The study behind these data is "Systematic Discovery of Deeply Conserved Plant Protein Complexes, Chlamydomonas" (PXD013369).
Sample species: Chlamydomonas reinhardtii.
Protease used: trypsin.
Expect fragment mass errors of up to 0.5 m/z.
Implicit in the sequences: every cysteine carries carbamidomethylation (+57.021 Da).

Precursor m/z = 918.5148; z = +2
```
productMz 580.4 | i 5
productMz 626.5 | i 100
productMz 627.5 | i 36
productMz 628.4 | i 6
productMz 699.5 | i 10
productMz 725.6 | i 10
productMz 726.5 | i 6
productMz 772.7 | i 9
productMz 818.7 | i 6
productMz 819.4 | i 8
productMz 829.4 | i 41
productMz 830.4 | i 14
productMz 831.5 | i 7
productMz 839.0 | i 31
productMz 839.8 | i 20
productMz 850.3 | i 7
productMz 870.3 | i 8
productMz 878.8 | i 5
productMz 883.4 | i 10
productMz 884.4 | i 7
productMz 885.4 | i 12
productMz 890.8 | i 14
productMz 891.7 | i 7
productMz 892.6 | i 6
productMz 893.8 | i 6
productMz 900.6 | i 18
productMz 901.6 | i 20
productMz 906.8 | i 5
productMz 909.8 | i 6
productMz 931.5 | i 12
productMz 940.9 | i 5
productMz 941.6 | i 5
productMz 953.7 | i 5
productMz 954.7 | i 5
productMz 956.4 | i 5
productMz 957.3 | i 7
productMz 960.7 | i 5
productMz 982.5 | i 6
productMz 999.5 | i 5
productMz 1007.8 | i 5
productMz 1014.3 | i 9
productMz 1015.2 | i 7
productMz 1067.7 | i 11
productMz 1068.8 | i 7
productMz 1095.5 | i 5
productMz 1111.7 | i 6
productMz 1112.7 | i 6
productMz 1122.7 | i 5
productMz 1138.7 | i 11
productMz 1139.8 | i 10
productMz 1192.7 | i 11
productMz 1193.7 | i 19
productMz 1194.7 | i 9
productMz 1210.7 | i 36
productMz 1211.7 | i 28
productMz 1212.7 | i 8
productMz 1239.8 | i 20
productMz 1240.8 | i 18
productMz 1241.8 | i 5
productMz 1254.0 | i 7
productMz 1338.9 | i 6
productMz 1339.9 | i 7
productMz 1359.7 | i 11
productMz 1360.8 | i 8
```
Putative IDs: {"GQGLAAVTANDLVPLLQR": "90%"}
Mass error: -6.2 ppm; Share of listed intensity explained: 47%; Organism: Chlamydomonas reinhardtii; Order taken from the database: G1-A6, D11-L12, P14-R18
Marked peaks:
- b7-NH3, 580.4
- y5, 626.5
- y5 13C, 627.5
- y6, 725.6
- b10, 883.4
- b10 13C, 884.4
- y8, 953.7
- y9, 1067.7
- y9 13C, 1068.8
- b12, 1111.7
- y10, 1138.7
- y10 13C, 1139.8
- b13-H2O, 1192.7
- b13-NH3, 1193.7
- b13-NH3 13C, 1194.7
- b13, 1210.7
- b13 13C, 1211.7
- y11, 1239.8
- y11 13C, 1240.8
- y12, 1338.9